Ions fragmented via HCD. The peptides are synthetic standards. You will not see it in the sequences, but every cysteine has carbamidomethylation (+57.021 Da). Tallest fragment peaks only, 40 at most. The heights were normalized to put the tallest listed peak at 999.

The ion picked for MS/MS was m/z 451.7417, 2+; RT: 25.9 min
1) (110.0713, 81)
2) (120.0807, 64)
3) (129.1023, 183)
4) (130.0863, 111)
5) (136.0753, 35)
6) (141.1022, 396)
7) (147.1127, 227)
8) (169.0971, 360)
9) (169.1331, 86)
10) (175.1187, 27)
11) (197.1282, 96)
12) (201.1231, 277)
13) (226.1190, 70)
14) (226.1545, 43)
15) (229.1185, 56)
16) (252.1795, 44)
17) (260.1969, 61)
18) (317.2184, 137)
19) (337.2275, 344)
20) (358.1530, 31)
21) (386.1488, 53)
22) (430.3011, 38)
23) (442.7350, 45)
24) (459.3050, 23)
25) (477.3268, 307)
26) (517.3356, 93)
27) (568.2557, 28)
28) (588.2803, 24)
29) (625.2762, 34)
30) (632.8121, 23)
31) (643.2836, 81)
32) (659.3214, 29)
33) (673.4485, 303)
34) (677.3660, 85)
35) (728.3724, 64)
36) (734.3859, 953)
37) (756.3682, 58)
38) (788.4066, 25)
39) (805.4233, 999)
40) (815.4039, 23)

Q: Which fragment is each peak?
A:
  147.1127 y1 +K
  260.1969 y2 +L
  317.2184 y3 +G
  430.3011 y4 +L
  517.3356 y5 +S
  677.3660 y6 +C
  734.3859 y7 +G
  805.4233 y8 +A
  169.0971 b2 +PA
  226.1190 b3 +G
  386.1488 b4 +C
  643.2836 b7 +SLG
  756.3682 b8 +L
  129.1023 y1-18
  130.0863 y1-17
  568.2557 b6-18
  625.2762 b7-18
  141.1022 a2
  358.1530 a4
  728.3724 a8
  442.7350 precursor-18^2
  201.1231 SL internal

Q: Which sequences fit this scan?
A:
  PAGCSLGLK, 99%